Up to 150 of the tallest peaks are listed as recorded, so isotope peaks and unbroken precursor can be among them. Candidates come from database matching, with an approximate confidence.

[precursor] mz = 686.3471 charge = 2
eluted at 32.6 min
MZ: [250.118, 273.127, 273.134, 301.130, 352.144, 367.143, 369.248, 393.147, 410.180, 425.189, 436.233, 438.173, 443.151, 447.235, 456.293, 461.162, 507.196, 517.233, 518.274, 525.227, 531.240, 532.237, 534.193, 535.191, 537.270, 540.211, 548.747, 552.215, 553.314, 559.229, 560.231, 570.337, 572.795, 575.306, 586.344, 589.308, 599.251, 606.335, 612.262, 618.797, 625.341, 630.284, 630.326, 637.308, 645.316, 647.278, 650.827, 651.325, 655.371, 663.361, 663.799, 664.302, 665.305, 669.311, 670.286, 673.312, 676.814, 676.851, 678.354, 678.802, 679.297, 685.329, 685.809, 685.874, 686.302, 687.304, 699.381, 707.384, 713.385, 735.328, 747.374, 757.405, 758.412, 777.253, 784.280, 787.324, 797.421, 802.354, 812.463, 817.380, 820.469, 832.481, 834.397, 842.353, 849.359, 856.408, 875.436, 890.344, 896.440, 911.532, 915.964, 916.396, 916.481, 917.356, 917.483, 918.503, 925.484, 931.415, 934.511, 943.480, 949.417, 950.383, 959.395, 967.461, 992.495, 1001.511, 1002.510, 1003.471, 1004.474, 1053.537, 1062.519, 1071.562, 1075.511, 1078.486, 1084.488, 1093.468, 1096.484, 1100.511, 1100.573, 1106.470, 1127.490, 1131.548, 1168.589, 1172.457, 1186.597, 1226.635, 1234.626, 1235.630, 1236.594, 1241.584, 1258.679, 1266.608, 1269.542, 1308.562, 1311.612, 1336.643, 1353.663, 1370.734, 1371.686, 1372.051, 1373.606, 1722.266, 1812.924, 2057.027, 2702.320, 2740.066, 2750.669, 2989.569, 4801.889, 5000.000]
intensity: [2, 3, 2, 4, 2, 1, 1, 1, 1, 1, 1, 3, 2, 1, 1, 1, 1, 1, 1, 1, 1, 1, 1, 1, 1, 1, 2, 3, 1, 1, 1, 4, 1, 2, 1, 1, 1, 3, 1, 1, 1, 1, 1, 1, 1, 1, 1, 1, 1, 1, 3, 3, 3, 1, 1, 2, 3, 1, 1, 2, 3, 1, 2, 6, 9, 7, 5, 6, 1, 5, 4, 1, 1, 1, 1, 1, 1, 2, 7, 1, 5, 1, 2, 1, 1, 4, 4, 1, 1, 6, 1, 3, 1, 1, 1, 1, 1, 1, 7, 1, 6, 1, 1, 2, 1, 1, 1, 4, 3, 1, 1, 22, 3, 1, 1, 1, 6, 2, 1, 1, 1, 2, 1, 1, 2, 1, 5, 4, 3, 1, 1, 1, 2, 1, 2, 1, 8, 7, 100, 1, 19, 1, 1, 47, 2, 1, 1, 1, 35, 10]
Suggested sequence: ANDHNITGINFR (90%)
Chemical formula: C58H90N20O19
Monoisotopic mass: 1370.6691 Da
Error: +7.7 ppm
Bond coverage: 8 of 11
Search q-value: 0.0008
Neutral mass: 1370.680 Da
Stretches of unproven order: G8-I9, N10-R12
Ions assigned: y(3) = 436.233; y(5) = 606.335; y(6) = 707.384; y(7) = 820.469; y(8) = 934.511; y(9) = 1071.562; y(10) = 1186.597; y(11)^2 = 650.827; b(4) = 438.173; b(5) = 552.215; b(6) = 665.305; y(5)-17 = 589.308; y(10)-18 = 1168.589; b(10)-17^2 = 517.233; a(4) = 410.180; a(6) = 637.308; precursor = 1371.686; y(11)^2+i = 651.325
Apparently also in the isolation window: NYFDVC[Carbamidomethyl]QHYK, charge 2, m/z 687.30; its peaks: y(3) = 447.235; b(4) = 540.211; y(5) = 735.328; y(6) = 834.397; y(7) = 949.417; y(8) = 1096.484

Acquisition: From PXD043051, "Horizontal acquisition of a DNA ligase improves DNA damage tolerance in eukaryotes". Sample organism: Adineta vaga. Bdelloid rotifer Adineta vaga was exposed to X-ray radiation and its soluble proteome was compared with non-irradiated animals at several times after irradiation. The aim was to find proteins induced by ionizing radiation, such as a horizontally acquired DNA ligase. The enzyme used for digestion was trypsin. Note that the instrument was timsTOF Pro.